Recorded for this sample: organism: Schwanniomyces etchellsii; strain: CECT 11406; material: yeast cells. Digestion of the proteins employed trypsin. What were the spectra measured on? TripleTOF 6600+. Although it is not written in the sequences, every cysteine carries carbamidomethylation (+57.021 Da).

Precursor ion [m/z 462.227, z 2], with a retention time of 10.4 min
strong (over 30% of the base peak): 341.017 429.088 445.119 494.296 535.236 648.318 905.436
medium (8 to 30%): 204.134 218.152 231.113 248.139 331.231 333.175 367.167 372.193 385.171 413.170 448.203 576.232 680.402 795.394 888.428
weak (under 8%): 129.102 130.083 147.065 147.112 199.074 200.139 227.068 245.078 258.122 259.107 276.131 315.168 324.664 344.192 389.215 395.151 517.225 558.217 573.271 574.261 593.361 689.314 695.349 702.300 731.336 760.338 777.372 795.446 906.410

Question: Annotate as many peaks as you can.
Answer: 535.236 is y5 | 648.318 is y6 | 448.203 is y4 | 372.193 is b3-NH3 | 248.139 is a2 | 204.134 is y2 | 795.394 is y7 | 333.175 is y3 | 324.664 is y6 2+ | 276.131 is b2 | 702.300 is b6-H2O | 259.107 is b2-NH3 | 147.112 is y1 | 573.271 is b5-H2O | 315.168 is y3-H2O | 389.215 is b3 | 258.122 is b2-H2O | 517.225 is y5-H2O | 129.102 is y1-H2O | 777.372 is y7-H2O

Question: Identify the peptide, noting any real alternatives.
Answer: QFLSDEGK
Chance of being right: 0.99

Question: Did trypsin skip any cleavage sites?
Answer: No missed cleavages.

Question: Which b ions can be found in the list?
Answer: b2 and b3.